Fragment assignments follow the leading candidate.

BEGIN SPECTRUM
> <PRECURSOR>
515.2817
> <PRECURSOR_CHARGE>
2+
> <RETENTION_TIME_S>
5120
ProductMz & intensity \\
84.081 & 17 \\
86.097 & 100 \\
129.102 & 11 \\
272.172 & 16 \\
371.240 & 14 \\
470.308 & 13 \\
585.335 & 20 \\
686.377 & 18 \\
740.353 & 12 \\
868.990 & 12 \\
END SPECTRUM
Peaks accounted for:
immonium L/I: 86.097
y5: 585.335
y6: 686.377
y2: 272.172
y3: 371.240
y4: 470.308
Best match: ETLTDVVPR, probability 99%
Calculated monoisotopic mass: 1028.5502 Da
Matched intensity: 78%
Bonds covered: 5 of 8
Protein: TOM1-like protein 2 (tmyb-1, Q95QX5)
Residues: 270-278
Neutral mass: 1028.549 Da
Order not shown by the fragments: E1-L3, P8-R9

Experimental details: The material is from Caenorhabditis elegans. The sample: material: whole animals, neuronal proteins labelled by TurboID; genotype: pkc-1(nj3) loss of function; pan-neuronal TurboID; time: young adult; extract: streptavidin-enriched proteins, total peptides. Proteins were subjected to digestion with trypsin. Peptides were fragmented with HCD and the spectra were recorded on Q Exactive HF.